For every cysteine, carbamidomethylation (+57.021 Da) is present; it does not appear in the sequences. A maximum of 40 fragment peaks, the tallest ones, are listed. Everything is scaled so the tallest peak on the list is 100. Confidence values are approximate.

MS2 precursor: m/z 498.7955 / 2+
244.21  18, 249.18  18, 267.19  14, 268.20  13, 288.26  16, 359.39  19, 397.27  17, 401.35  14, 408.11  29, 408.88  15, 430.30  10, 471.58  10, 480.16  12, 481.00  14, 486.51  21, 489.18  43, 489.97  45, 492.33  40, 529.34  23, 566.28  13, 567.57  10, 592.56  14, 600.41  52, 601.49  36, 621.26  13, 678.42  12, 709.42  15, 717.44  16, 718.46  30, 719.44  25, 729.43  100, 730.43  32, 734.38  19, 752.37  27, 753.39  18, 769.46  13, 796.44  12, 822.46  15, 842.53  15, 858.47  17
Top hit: GPIEAQLLR
Confidence: 0.99
Alternative assignments: none close
Molecular formula: C44H77N13O13 | Monoisotopic mass: 995.5764 Da | Precursor error: +0.1 ppm | Matched intensity: 40% | Bonds covered: 7 of 8 | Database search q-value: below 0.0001
Interpreted peaks:
| m/z | ion |
|---|---|
| 288.26 | y2 |
| 401.35 | y3 |
| 529.34 | y4 |
| 600.41 | y5 |
| 729.43 | y6 |
| 842.53 | y7 |
| 268.20 | b3 |
| 397.27 | b4 |
| 709.42 | b7 |
| 822.46 | b8 |
| 489.97 | prec-H2O^2+ |
| 730.43 | y6 isotope |

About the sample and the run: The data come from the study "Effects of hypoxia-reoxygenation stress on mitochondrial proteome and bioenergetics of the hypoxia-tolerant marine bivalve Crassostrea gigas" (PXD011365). This one is from Magallana gigas. Recorded for this sample: material: gill mitochondria; extract: phosphoprotein-enriched mitochondrial proteins. Cleavage enzyme: trypsin. MS2 resolution: low (0.5 m/z tolerance).